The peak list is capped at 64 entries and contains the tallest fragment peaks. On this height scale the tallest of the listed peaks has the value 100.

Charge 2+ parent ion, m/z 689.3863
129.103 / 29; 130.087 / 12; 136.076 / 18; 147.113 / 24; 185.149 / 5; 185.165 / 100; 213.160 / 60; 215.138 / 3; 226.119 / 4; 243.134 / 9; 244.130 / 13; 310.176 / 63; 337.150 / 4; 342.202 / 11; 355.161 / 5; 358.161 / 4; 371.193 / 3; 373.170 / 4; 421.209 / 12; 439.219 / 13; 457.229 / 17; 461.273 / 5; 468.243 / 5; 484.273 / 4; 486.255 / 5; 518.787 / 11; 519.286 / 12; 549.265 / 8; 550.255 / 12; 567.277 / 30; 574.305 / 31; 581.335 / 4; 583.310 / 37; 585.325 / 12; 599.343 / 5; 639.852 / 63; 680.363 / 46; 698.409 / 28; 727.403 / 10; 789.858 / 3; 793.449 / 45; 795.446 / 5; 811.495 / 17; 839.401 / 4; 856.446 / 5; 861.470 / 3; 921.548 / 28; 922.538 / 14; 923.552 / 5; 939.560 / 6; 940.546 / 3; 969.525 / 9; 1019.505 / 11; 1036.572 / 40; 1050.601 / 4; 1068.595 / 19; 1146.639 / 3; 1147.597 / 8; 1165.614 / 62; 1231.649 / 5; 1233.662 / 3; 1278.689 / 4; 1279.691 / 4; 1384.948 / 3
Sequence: VLEDKIIQEYK 99%
Mods: none
Elemental formula: C63H104N14O20
Calculated mass: 1376.7551 Da
Error: +2.1 ppm
Intensity explained: 91%
Cleavages seen: 10 of 10
Protein: RNA polymerase II elongation factor ELL3 (ELL3, Q9HB65)
Protein positions: 347-357
Taxon: Homo sapiens
Observed mass: 1376.758 Da
Residues whose order the peaks leave open: none
Matched peaks:
- y1, 147.113
- y2, 310.176
- y3, 439.219
- y4, 567.277
- y5, 680.363
- y6, 793.449
- y7, 921.548
- y7++, 461.273
- y8, 1036.572
- y8++, 518.787
- y9, 1165.614
- y9++, 583.310
- y10, 1278.689
- y10++, 639.852
- b2, 213.160
- b3, 342.202
- b4, 457.229
- b5, 585.325
- b6, 698.409
- b7, 811.495
- b8, 939.560
- b9, 1068.595
- b10, 1231.649
- y1-H2O, 129.103
- y1-NH3, 130.087
- y3-H2O, 421.209
- y4-H2O, 549.265
- y4-NH3, 550.255
- y9-H2O, 1147.597
- y9-H2O++, 574.305
- b8-NH3, 922.538
- a2, 185.165
- int. LE-CO, 215.138
- int. LE, 243.134
- int. DK, 244.130
- int. EDK-H2O, 355.161
- int. LED, 358.161
- int. IQE, 371.193
- int. EDK, 373.170
- int. LEDK, 486.255
- imm(Y), 136.076
- y8++ isotope, 519.286
- y10 isotope, 1279.691

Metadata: Organism: Homo sapiens. Protein digestion was performed with trypsin. Dissociation method: HCD.